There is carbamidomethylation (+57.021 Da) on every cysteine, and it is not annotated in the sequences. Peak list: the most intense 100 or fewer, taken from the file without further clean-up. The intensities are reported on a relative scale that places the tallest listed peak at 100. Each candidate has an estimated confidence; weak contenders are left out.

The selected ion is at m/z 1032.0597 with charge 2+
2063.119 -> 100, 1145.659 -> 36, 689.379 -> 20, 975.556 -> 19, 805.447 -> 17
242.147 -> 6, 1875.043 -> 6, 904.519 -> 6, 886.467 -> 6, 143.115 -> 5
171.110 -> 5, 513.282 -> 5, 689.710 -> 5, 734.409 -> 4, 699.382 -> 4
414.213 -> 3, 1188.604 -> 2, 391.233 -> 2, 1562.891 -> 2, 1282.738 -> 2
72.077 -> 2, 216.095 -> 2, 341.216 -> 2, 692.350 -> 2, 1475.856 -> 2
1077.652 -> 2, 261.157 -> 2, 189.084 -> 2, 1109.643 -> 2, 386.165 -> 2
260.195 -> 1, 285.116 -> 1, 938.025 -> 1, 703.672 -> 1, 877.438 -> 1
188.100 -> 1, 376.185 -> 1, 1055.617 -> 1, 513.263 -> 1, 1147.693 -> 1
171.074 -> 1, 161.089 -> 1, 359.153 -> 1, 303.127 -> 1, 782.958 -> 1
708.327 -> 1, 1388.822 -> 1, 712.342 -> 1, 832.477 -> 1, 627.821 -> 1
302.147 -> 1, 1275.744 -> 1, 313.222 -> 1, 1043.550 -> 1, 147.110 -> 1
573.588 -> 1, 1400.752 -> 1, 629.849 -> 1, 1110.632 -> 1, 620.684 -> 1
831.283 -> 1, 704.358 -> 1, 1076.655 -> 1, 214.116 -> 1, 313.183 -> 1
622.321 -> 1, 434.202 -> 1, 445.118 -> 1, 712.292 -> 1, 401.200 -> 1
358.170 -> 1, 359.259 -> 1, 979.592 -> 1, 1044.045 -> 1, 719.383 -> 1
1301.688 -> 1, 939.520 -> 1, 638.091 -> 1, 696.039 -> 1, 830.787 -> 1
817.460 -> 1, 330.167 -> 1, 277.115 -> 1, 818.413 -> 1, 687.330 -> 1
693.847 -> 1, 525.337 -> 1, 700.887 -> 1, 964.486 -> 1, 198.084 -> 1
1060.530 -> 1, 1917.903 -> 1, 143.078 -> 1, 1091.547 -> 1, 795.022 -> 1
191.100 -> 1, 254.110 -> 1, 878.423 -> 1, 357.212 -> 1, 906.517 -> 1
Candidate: STNTPSSLQAPHIQEIVIK
Probability: 0.90
PTMs: none
Elemental formula: C90H151N25O30
Intensity explained: 38%
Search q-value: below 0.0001
Neutral mass: 2062.105 Da
Ion assignments: y2 260.195, y3 359.259, y8 979.592, y9 1076.655, y10 1147.693, y11 1275.744, y12 1388.822, y13 1475.856, y14 1562.891, y17 1875.043, y17 2+ 938.025, b2 189.084, b3 303.127, y11-NH3 2+ 629.849, b2-H2O 171.074, b3-H2O 285.116, b4-H2O 386.165, precursor 2063.119

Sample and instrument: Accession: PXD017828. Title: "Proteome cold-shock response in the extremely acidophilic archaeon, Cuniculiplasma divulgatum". The analysed material came from Cuniculiplasma divulgatum. Sample details: strain: S5 (JCM 30642T); material: cells; medium: modified DSMZ medium 88. Digestion was done with trypsin.